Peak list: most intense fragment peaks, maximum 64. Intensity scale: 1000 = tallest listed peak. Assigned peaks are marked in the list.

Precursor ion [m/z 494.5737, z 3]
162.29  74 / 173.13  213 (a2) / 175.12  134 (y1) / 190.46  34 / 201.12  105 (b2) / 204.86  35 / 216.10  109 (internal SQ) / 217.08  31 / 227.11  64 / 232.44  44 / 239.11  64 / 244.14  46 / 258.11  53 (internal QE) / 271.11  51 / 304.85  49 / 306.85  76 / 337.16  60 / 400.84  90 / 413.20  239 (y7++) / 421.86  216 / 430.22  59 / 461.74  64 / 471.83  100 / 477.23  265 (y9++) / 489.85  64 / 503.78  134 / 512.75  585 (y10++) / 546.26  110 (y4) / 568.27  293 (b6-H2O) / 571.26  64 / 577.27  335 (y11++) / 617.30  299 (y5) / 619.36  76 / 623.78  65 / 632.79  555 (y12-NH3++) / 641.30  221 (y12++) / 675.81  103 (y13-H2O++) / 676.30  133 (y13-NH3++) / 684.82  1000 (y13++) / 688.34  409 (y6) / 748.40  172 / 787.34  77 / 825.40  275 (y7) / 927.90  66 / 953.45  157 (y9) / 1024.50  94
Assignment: LSQEAGAHAAQNER 0.99
Chemical formula: C59H96N22O23; Calculated monoisotopic mass: 1480.7019 Da; Explained intensity: 74%; Bond coverage: 10 of 13; Precursor neutral mass: 1480.699 Da; Residues whose order the peaks leave open: G6-A7, Q11-E13

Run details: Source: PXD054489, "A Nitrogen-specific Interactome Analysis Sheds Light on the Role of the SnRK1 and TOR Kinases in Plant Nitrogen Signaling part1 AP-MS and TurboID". The sample derives from Arabidopsis thaliana. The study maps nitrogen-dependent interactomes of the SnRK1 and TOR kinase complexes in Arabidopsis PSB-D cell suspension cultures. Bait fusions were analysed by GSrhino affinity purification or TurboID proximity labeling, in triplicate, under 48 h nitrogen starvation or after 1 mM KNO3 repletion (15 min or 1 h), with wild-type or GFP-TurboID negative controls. Sample details: strain: PSB-D cell culture; material: cell suspension culture cells. Digestion enzyme: trypsin. Which instrument? Q Exactive.